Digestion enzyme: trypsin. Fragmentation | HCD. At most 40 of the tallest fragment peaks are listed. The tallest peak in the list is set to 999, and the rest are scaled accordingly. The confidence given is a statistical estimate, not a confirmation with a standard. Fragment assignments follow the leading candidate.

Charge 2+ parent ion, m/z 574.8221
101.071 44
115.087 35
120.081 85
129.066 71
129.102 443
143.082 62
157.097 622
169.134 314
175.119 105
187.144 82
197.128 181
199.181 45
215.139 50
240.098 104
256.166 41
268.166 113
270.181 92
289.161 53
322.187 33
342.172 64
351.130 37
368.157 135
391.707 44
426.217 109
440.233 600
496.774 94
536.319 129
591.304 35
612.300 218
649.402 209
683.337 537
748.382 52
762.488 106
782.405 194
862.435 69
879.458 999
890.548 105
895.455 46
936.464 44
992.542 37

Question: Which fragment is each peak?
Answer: y1 at 175.119; y2 at 289.161; y3 at 426.217; y4 at 612.300; y5 at 683.337; y5 2+ at 342.172; y6 at 782.405; y6 2+ at 391.707; y7 at 879.458; y7 2+ at 440.233; y8 at 992.542; y8 2+ at 496.774; b1 at 157.097; b2 at 270.181; y7-NH3 at 862.435; a1 at 129.102; int. PV-CO at 169.134; int. PV at 197.128; int. PVA at 268.166; int. PVAWH at 591.304

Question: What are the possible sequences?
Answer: [Carbamyl]-ILPVAWHNR - 99%

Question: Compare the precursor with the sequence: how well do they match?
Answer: Computed m/z 574.8198, giving +4.0 ppm error.